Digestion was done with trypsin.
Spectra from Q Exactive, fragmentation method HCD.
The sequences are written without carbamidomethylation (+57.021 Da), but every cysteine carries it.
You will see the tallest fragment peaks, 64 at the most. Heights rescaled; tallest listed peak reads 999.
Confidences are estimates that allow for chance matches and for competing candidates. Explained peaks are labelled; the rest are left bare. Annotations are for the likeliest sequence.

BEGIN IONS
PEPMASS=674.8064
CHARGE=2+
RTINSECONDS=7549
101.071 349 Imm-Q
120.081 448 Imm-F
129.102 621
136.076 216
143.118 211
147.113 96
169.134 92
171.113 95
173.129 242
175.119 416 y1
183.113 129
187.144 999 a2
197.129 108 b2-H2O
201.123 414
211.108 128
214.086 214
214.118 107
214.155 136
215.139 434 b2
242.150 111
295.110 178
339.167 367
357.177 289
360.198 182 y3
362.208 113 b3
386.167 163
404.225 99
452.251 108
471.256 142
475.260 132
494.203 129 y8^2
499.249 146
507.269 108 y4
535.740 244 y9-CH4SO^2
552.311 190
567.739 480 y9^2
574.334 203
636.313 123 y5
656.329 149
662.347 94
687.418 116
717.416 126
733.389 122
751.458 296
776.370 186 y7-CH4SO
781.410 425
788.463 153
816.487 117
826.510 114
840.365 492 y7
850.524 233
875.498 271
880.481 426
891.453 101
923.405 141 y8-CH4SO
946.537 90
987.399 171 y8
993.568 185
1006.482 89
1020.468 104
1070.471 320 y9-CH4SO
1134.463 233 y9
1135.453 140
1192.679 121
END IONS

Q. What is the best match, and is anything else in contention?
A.
- TIFM[Oxidation]GM[Oxidation]EFGQR, 0.99
Looks chimeric with: EVQIVTTAM[Oxidation]TLK, 2+, precursor 675.37. Ions: 147.113 = y1, 357.177 = b3, 781.410 = y7, 880.481 = y8, 993.568 = y9